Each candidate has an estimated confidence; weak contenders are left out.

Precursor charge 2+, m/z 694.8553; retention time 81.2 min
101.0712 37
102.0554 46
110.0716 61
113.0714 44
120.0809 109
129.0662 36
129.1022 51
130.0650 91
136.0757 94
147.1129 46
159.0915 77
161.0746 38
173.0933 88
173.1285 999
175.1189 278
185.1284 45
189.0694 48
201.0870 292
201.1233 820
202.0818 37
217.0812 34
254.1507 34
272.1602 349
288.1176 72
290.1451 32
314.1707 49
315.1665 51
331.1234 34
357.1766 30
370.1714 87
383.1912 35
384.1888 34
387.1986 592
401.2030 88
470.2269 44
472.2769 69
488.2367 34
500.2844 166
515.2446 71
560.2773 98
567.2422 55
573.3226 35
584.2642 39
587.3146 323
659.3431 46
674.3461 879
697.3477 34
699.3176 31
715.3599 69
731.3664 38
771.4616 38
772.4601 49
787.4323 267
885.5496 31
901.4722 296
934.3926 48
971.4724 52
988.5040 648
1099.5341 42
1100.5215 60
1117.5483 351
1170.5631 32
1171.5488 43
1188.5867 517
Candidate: SLAESNLSSLPDR - near certain, 99%
PTMs: none | Chemical formula: C57H97N17O23 | Theoretical neutral mass: 1387.6943 Da | Bond coverage: 11 of 12 | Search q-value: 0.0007 | Residues whose order the peaks leave open: S1-L2
Annotation:
175.12 y1 +R
290.15 y2 +D
387.20 y3 +P
500.28 y4 +L
587.31 y5 +S
674.35 y6 +S
787.43 y7 +L
901.47 y8 +N
988.50 y9 +S
1117.55 y10 +E
1188.59 y11 +A
201.12 b2 +SL
272.16 b3 +A
401.20 b4 +E
488.24 b5 +S
715.36 b7 +NL
370.17 y3-17
971.47 y9-17
1099.53 y10-18
1100.52 y10-17
1171.55 y11-17
254.15 b3-18
383.19 b4-18
470.23 b5-18
584.26 b6-18
697.35 b7-18
173.13 a2
173.09 AE-28 internal
185.13 LA internal
201.09 AE internal
202.08 SN internal
217.08 ES internal
288.12 AES internal
314.17 LAE internal
315.17 SNL internal
331.12 ESN internal
102.06 imm E

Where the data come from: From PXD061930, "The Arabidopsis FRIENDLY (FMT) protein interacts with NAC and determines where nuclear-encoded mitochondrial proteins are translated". Source organism: Arabidopsis thaliana. Conditions of this sample: material: seedlings; time: 8 days growth, 6 h biotin labelling; medium: liquid medium; extract: streptavidin-purified biotinylated proteins, on-bead trypsin digest. The protein sample was treated with trypsin for digestion. Source instrument: Q Exactive Plus.